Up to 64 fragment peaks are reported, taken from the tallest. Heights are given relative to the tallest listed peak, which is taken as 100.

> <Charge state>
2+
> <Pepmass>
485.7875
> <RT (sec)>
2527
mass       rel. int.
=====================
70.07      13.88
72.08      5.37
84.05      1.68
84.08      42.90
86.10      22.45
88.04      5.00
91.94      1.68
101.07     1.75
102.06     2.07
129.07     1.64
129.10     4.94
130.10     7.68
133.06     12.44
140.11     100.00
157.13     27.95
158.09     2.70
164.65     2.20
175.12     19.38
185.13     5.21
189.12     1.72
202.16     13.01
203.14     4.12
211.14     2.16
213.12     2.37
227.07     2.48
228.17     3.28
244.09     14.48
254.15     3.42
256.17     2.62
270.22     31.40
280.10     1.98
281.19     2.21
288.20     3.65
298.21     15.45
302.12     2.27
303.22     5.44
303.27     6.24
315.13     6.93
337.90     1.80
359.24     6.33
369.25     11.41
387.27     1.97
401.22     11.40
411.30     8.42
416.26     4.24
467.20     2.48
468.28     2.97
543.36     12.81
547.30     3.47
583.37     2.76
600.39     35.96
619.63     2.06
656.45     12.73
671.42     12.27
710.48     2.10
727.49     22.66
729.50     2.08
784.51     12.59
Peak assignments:
y1 +R	175.12
y2 +L	288.20
y3 +A	359.24
y4 +K(prop)	543.36
y5 +L	656.45
y6 +A	727.49
b2 +DQ	244.09
b3 +A	315.13
y1-NH3	158.09
b2-NH3	227.07
a1	88.04
ALK(prop) internal	369.25
Q-NH3 immonium	84.05
L/I immonium	86.10
Q immonium	101.07
Peptide: DQALK(prop)ALR 90%
PTMs: propionylation on K5
Molecular formula: C42H75N13O13
Monoisotopic mass: 969.5607 Da
Mass error: -0.3 ppm
Explained intensity: 25%
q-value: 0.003
Protein match: Ubiquitin carboxyl-terminal hydrolase 5 (USP5, P45974)
Position in protein: 739-746

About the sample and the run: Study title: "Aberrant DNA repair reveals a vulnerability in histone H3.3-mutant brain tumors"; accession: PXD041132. The sample material stems from Homo sapiens. The enzyme used for digestion was trypsin. Instrument: Q Exactive HF, HCD.